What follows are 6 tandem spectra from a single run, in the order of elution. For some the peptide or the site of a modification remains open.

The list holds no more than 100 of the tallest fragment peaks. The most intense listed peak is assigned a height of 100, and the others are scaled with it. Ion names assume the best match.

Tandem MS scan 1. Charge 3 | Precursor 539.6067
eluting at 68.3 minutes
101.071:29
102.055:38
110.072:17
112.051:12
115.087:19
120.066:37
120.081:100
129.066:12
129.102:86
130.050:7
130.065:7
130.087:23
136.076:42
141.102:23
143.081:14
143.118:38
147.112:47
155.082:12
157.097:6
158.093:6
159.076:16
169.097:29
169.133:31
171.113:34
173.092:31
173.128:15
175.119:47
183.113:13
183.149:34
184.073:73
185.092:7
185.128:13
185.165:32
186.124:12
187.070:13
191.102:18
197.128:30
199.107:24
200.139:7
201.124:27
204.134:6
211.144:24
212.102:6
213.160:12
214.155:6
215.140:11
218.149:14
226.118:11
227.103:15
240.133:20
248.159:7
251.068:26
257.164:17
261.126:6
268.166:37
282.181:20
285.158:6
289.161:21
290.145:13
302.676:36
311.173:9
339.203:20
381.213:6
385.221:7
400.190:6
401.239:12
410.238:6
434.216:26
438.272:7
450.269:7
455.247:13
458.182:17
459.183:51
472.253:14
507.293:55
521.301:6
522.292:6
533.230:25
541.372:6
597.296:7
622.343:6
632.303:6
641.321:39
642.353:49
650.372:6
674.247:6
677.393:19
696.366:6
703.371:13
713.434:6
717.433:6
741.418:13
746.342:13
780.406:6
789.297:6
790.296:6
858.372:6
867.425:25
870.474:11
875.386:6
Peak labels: y1 +R at 175.12, y2 +N at 289.16, y4 +ED at 533.23, y5 +V at 632.30, y6 +N at 746.34, y7 +E at 875.39, b3 +RLD at 385.22, b4 +S at 472.25, b6 +IG at 642.35, b7 +V at 741.42, b8 +E at 870.47, y1-NH3 at 158.09, y7-NH3 at 858.37, a7 at 713.43, immonium E at 102.06
Candidate: RLDSIGVENVEDNR with an M+1 precursor
Reliability: 90%
Mods: none; Matched intensity: 14%; Protein's organism: Chlorella vulgaris; Precursor neutral mass: 1615.798 Da (M+1 peak); Residues the ladder does not order: R1-D3, I5-G6, E11-D12

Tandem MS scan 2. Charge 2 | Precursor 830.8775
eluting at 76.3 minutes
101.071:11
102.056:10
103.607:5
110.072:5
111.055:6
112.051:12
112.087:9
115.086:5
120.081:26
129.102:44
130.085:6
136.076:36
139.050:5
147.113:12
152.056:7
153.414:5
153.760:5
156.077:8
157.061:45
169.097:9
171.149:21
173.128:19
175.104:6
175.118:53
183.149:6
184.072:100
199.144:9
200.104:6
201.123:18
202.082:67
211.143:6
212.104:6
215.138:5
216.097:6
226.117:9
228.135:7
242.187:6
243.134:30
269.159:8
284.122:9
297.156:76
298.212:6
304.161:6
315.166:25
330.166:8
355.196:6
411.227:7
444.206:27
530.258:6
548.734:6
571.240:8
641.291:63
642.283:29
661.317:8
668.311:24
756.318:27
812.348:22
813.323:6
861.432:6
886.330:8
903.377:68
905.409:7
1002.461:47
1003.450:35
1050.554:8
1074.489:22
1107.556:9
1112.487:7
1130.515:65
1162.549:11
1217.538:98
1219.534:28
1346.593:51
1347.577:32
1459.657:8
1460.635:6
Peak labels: y1 +R at 175.12, y2 +E at 304.16, y5 +SSY at 641.29, y6 +D at 756.32, y7 +F at 903.38, y8 +V at 1002.46, y10 +GA at 1130.52, y11 +S at 1217.54, y12 +E at 1346.59, y13 +L at 1459.66, b2 +(cam)-GS at 202.08, b3 +L at 315.17, b4 +E at 444.21, y10-H2O at 1112.49, b2-H2O at 184.07, b3-H2O at 297.16, internal SL-CO at 173.13, internal SL at 201.12, internal LE-CO at 215.14, internal SGA at 216.10, internal GAV at 228.14, internal LE at 243.13, internal SLE at 330.17, immonium E at 102.06, immonium R-NH3 at 112.09, immonium F at 120.08, immonium Y at 136.08
Candidate: (cam)-GSLESGAVFDSSYER
Reliability: 75%
Next best: something else, probability 25%
Precursor neutral mass: 1659.740 Da

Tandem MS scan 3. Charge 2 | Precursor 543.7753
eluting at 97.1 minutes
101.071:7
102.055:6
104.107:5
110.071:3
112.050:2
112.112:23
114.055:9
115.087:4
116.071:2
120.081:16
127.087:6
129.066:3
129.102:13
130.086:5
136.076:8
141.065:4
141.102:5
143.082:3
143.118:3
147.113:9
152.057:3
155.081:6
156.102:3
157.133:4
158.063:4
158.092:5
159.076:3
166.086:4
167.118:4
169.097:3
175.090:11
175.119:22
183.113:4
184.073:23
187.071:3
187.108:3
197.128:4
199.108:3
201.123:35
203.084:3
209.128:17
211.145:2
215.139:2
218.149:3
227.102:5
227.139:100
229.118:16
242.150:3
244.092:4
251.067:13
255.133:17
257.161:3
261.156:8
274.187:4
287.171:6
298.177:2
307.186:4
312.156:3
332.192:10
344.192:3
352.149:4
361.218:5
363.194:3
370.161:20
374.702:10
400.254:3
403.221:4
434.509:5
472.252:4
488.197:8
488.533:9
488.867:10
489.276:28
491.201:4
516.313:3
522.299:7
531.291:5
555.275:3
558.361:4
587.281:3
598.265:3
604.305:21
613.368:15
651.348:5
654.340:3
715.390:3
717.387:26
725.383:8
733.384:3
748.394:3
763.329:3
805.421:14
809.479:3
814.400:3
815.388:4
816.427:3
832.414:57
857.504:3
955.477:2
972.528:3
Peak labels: y1 +R at 175.12, y2 +V at 274.19, y3 +S at 361.22, y4 +Q at 489.28, y5 +D at 604.31, y6 +L at 717.39, y7 +D at 832.41, b2 +(+26)-DL at 255.13, b3 +D at 370.16, b5 +LD at 598.27, y1-NH3 at 158.09, y2-NH3 at 257.16, y3-NH3 at 344.19, y4-NH3 at 472.25, y5-NH3 at 587.28, y7-H2O at 814.40, y7-NH3 at 815.39, b3-H2O at 352.15, a1 at 114.06, a2 at 227.14, internal SV-H2O at 169.10, internal SV at 187.11, internal LD-CO at 201.12, internal LD at 229.12, internal DQ at 244.09, immonium Q at 101.07
Candidate: (+26)-DLDLDQSVR
Reliability: 75%
Next best: something else, probability 25%
Precursor neutral mass: 1085.536 Da

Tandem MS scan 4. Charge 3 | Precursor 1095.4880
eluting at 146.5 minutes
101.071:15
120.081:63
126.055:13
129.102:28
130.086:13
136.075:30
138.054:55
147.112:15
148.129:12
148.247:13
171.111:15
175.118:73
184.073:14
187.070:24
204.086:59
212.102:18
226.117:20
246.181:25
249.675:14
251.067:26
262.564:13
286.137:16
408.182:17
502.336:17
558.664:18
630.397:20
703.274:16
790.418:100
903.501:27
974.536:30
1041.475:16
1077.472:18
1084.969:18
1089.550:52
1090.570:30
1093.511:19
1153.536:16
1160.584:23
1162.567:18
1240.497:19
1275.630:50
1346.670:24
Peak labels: y1 +R at 175.12, y4 +TIL at 502.34, y5 +Q at 630.40, y6 +C(cam) at 790.42, y7 +I at 903.50, y8 +A at 974.54, y11 +DAD at 1275.63, y12 +A at 1346.67, b2 +EG at 187.07, b3 +V at 286.14, b12 at 1240.50, immonium Q at 101.07, immonium F at 120.08
Candidate: EGVTGFQM(ox)GAMDPDNLEEADADAIC(cam)QTILR with an M+1 precursor
Reliability: 50%
Next best: EGVTGFQMGAM(ox)DPDNLEEADADAIC(cam)QTILR with an M+1 precursor, probability 30%; EGVTGFQMGAM(ox)DPDN(deam)LEEADADAIC(cam)QTILR, probability 10%
Protein's organism: Chlorella vulgaris; Precursor neutral mass: 3283.442 Da (M+1 peak)

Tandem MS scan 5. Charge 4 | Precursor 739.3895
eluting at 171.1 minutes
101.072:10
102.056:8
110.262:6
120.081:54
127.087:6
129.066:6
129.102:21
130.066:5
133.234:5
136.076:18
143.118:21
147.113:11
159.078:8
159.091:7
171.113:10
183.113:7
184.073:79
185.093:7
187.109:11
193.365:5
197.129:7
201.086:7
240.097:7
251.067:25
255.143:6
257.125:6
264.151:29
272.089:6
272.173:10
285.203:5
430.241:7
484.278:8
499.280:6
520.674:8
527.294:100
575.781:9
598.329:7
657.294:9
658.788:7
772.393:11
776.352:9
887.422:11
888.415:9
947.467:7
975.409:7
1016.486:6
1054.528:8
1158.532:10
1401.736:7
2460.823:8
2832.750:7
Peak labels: y2 +PR at 272.17, y4 +GT at 430.24, y5 +P at 527.29, y5++ at 264.15, y6 +A at 598.33, y8 +SS at 772.39, y9 +D at 887.42, y12 +AAE at 1158.53, b2 +VA at 171.11, b5 +VDV at 484.28, y2-NH3 at 255.14, a2 at 143.12, immonium Q at 101.07, immonium E at 102.06
Candidate: VAVDVVM(ox)LATGLLQQQLAAEDSSAPGTPR with an M+1 precursor
Reliability: 90%
Mods: oxidation on M7; Matched intensity: 37%; Protein's organism: Chlorella vulgaris; Precursor neutral mass: 2953.529 Da (M+1 peak); Residues the ladder does not order: V1-A2, V3-V5, V6-L17, A18-E20, G26-T27, P28-R29

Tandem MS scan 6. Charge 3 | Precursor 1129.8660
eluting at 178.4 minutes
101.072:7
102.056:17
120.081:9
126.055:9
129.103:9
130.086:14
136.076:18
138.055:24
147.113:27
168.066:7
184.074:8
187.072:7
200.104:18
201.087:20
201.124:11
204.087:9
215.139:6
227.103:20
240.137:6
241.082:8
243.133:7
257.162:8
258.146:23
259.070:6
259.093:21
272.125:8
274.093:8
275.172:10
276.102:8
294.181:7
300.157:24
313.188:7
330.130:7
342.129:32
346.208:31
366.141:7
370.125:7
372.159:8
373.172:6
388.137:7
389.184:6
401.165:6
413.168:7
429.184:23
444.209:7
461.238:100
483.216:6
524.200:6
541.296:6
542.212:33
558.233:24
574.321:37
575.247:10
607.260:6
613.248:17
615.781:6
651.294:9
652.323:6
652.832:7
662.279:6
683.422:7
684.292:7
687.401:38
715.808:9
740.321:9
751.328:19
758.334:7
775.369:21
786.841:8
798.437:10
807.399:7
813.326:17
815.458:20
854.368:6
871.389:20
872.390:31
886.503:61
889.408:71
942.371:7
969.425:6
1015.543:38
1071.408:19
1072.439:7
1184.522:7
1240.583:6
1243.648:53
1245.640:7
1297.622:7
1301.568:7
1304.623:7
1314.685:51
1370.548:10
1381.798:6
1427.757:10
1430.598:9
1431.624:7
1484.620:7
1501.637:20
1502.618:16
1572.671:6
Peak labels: y1 +K at 147.11, y2 +Q at 275.17, y3 +A at 346.21, y4 +D at 461.24, y5 +L at 574.32, y6 +L at 687.40, y7 +Q at 815.46, y8 +A at 886.50, y9 +E at 1015.54, y11 +DL at 1243.65, y12 +A at 1314.69, y13 +L at 1427.76, b2 +QM(ox) at 276.10, b3 +L at 389.18, b5 +GE at 575.25, b6 +S at 662.28, b7 +L at 775.37, b8 +N at 889.41, b12 at 1301.57, b13 +E at 1430.60, b14 +A at 1501.64, b15 +A at 1572.67, y1-H2O at 129.10, y1-NH3 at 130.09, y2-H2O at 257.16, y2-NH3 at 258.15, y4-NH3 at 444.21, y7-NH3 at 798.44, y23-H2O++ at 1240.58, y24-H2O++ at 1297.62, b2-NH3 at 259.07, b3-NH3 at 372.16, b4-NH3 at 429.18, b5-NH3 at 558.23, b7-NH3 at 758.33, b8-H2O at 871.39, b8-NH3 at 872.39, b9-NH3 at 969.43, b14-NH3 at 1484.62, a1 at 101.07, internal GE at 187.07, internal AQ at 200.10, internal AE at 201.09, internal SL at 201.12, internal EL-CO at 215.14, internal PE at 227.10, internal EE-H2O at 241.08, internal EL at 243.13, internal EE at 259.09, internal AEA at 272.13, internal LGE at 300.16, internal AQL at 313.19, internal AEE at 330.13, internal PED at 342.13, internal EEE-H2O at 370.13, internal EEE at 388.14, internal EAAE at 401.17, internal PEDA at 413.17, internal PEDAE at 542.21, internal PEDAEA at 613.25, immonium E at 102.06
Candidate: QM(ox)LGESLNPEDAEAAEEELADLEAQLLDAQK with an M+1 precursor
Reliability: 99%
Mods: oxidation on M2; Matched intensity: 76%; Protein's organism: Chlorella vulgaris; Precursor neutral mass: 3386.576 Da (M+1 peak); Residues the ladder does not order: Q1-M2, G4-E5, P9-A12, D21-L22

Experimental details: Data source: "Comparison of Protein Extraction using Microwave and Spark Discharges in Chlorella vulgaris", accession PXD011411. The material is from Chlorella vulgaris. The study compares protein extraction from the green alga Chlorella vulgaris by classical microwave treatment and by a self-developed spark discharge (plasma), and looks at protein modifications to judge which method is gentler. Proteins were recovered from the supernatant and the pellet, processed either directly after treatment or after 2 h incubation on ice. Pellets bead-homogenised in TRIS/NaCl/TCEP buffer with CHAPS rinse; acetone precipitation, TCEP reduction, iodoacetamide alkylation, trypsin digestion, C18 stage-tip desalting; nano-LC reversed-phase C18 245 min gradient on Q Exactive, DDA Top10 HCD, label-free. Peptides were produced with trypsin as the protease. Spectra were acquired by HCD fragmentation; the instrument was Q Exactive.